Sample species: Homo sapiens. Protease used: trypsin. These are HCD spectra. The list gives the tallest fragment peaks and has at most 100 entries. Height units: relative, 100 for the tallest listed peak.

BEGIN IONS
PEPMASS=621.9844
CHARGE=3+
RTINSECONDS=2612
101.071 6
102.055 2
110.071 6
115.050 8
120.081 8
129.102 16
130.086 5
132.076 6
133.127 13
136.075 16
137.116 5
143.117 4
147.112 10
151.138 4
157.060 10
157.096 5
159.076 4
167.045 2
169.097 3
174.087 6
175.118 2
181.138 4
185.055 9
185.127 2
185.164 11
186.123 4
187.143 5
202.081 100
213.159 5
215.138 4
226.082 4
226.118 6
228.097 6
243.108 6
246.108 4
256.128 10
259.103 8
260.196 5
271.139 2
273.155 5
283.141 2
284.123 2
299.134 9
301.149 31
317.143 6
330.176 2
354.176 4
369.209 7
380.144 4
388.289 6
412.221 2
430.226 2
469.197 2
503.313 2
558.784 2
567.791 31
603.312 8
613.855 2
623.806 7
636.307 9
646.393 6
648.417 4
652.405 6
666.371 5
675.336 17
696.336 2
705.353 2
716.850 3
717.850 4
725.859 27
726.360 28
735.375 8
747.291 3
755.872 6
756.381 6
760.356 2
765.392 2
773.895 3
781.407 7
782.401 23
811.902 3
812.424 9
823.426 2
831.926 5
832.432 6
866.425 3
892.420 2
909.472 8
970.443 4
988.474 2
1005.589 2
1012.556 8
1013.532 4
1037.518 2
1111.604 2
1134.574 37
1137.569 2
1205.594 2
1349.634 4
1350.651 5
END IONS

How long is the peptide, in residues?
17 residues long.

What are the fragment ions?
ion	m/z
y1 +K	147.11
y2 +L	260.20
y3 +K	388.29
y4 +D	503.31
y5 +Y	666.37
y6 +D	781.41
y7 +Q	909.47
y8 +Q	1037.52
y9 +P	1134.57
y9++	567.79
y10++ +A	603.31
y12++ +GS	675.34
y13++ +T	725.86
y14++ +L	782.40
y15++ +V	831.93
b2 +SN	202.08
b3 +V	301.15
y1-H2O	129.10
y1-NH3	130.09
y9-H2O++	558.78
y13-H2O++	716.85
y14-NH3++	773.90
y15-NH3++	823.43
b2-NH3	185.06
b3-H2O	283.14
b3-NH3	284.12
a2	174.09
a3	273.16
int(TG)	159.08
int(AP)	169.10
int(VL-CO)	185.16
int(LT-CO)	187.14
int(VL)	213.16
int(LT)	215.14
int(PQ)	226.12
int(TGS-H2O)	228.10
int(TGS)	246.11
int(SAP)	256.13
int(TGSA)	317.14
int(PQQ)	354.18
int(PQQDYD)	747.29
immonium Q	101.07
immonium Y	136.08
y13++ 13C	726.36
y15++ 13C	832.43

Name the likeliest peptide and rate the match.
SNVLTGSAPQQDYDKLK 99%

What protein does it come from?
Zinc finger protein 532 (ZNF532, Q9HCE3), residues 161 to 177.

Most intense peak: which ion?
m/z 202.081 is assigned as b2, that is, the first 2 residues (SN), charge 1+.

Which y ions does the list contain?
y1, y2, y3, y4, y5, y6, y7, y8, y9, y10, y12, y13, y14 and y15.

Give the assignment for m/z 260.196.
m/z 260.196 is assigned as y2, that is, the last 2 residues (LK), charge 1+.